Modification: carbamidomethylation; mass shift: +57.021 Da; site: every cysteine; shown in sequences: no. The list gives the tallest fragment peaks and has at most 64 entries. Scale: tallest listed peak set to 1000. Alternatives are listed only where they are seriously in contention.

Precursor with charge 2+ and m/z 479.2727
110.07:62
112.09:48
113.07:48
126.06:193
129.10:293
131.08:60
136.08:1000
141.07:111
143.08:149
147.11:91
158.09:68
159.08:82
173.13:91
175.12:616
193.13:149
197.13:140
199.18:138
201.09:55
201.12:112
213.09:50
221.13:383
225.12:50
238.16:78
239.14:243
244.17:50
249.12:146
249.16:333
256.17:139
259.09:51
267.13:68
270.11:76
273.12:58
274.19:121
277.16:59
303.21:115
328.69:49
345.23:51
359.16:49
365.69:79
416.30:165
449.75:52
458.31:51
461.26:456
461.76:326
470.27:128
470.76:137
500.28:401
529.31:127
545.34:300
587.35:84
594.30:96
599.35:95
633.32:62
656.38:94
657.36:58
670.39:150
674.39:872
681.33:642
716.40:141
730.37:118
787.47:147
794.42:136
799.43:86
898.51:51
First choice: [Acetyl]-QLEEIKR, probability 75%; or [Acetyl]-QIEELKR, probability 5%; or [Acetyl]-QLEELKR, probability 5%
Marked peaks, assuming the first: R-NH3 immonium = 112.09 | a1 = 143.08 | y1-NH3 = 158.09 | y1 = 175.12 | a2 = 256.17 | b2-NH3 = 267.13 | y2 = 303.21 | y5-H2O^2 = 328.69 | y3 = 416.30 | prec-H2O^2 = 470.27 | prec-NH3^2 = 470.76 | y4 = 545.34 | y5-H2O = 656.38 | y5-NH3 = 657.36 | y5 = 674.39 | y6 = 787.47

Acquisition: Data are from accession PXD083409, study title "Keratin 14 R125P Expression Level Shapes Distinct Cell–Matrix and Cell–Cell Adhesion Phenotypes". This sample is of Homo sapiens origin. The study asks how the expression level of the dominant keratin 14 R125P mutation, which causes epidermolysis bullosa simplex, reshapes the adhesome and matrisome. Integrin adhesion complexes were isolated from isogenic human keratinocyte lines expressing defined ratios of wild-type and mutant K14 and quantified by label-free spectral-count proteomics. The sample: material: integrin adhesion complexes from keratinocytes; time: 72 h culture; extract: DTBP-crosslinked integrin adhesion complex isolation, in-gel trypsin digestion. Digestion: trypsin. What were the spectra measured on? Q Exactive HF.